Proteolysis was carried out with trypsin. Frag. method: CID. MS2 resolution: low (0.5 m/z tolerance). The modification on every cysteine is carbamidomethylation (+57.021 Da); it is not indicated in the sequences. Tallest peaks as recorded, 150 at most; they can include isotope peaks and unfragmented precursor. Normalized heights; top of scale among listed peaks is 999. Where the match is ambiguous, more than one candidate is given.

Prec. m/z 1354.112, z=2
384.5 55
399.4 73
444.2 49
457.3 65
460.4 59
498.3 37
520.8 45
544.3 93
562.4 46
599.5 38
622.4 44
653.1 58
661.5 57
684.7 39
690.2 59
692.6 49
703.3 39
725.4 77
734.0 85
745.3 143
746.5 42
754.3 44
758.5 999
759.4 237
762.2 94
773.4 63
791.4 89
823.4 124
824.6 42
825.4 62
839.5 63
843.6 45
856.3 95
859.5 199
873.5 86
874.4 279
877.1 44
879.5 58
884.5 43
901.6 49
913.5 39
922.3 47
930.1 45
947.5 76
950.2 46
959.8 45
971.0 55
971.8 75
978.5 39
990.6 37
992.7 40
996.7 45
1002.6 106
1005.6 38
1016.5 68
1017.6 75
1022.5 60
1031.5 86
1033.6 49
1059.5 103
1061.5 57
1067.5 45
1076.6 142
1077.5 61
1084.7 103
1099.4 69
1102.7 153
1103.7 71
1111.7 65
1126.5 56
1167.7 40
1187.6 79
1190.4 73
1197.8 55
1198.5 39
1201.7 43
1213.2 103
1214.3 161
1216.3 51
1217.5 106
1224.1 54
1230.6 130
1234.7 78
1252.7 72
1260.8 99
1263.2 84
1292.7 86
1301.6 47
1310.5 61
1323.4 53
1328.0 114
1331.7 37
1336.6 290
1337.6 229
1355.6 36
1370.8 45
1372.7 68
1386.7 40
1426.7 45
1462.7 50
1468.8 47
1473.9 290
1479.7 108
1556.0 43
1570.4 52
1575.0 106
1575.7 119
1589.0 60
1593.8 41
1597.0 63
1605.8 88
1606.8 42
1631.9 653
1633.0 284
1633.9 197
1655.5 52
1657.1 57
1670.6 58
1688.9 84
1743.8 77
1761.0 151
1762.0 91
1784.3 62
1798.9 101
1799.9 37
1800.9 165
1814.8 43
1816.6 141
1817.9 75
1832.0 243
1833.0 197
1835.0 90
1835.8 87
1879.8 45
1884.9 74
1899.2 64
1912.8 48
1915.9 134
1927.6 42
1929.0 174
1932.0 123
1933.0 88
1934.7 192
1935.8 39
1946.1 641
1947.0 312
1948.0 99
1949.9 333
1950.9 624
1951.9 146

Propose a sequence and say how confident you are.
AGNNEYINAEGTNEQTQDPSAQEVK (firm)

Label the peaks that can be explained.
m/z 758.5: y7
m/z 1631.9: y15
m/z 1946.1: y18
m/z 1949.9: b18
m/z 1947.0: y18 13C
m/z 1473.9: y13
m/z 1633.0: y15 13C
m/z 1832.0: y17
m/z 759.4: y7 13C
m/z 859.5: b8-17
m/z 1833.0: y17 13C
m/z 1929.0: y18-17
m/z 1102.7: y10
m/z 1761.0: y16
m/z 1076.6: b10
m/z 1230.6: y11
m/z 1932.0: b18-18
m/z 1575.0: y14
m/z 1217.5: b12-17
m/z 1059.5: b10-17
m/z 1084.7: y10-18
m/z 1762.0: y16 13C
m/z 1835.0: b17
m/z 1933.0: b18-18 13C
m/z 1605.8: b15
m/z 873.5: y8
m/z 1688.9: b16-18
m/z 1234.7: b12
m/z 947.5: b9
m/z 1817.9: b17-17
m/z 1103.7: y10 13C
m/z 1077.5: b10 13C
m/z 661.5: y6
m/z 1606.8: b15 13C
m/z 1331.7: b13-17

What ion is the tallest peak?
The peak at m/z 758.5 comes from y7, that is, the last 7 residues (PSAQEVK), charge 1+.